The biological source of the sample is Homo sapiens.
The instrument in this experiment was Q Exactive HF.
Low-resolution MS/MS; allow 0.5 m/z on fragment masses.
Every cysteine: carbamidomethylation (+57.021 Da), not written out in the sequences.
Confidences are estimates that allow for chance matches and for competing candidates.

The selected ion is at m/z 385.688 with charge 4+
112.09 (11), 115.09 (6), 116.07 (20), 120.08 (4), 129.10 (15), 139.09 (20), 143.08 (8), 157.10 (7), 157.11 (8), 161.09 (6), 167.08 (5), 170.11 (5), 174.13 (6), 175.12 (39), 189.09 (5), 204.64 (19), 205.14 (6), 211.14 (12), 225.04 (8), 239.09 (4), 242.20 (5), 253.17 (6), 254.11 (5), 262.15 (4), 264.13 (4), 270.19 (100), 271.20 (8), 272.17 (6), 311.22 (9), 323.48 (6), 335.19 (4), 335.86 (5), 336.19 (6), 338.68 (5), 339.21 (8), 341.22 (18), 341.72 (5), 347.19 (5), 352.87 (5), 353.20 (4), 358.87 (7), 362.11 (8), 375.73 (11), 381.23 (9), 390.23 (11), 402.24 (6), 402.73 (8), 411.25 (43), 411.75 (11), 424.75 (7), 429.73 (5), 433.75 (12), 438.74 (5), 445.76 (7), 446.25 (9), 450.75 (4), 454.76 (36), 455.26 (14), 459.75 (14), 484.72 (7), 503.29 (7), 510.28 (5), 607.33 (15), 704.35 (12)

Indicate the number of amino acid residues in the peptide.
Number of residues: 12.

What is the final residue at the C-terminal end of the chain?
R, that is, arginine.

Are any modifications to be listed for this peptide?
Yes - phosphorylation on S3 and phosphorylation on S7.

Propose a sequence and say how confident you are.
RLS(+79.97)PSAS(+79.97)PPRRR (0.90); alternatively RLSPS(+79.97)AS(+79.97)PPRRR (0.05)
These differ only in where the modification sits.

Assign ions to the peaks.
129.10 a1, 170.11 b3-H3PO4++, 175.12 y1, 242.20 a2, 262.15 b5-H3PO4++, 270.19 b2, 311.22 b5++, 339.21 b3-H3PO4, 341.22 y5++, 375.73 y6-H3PO4++, 411.25 y7-H3PO4++, 424.75 y6++, 429.73 b8-H3PO4++, 454.76 y8-H3PO4++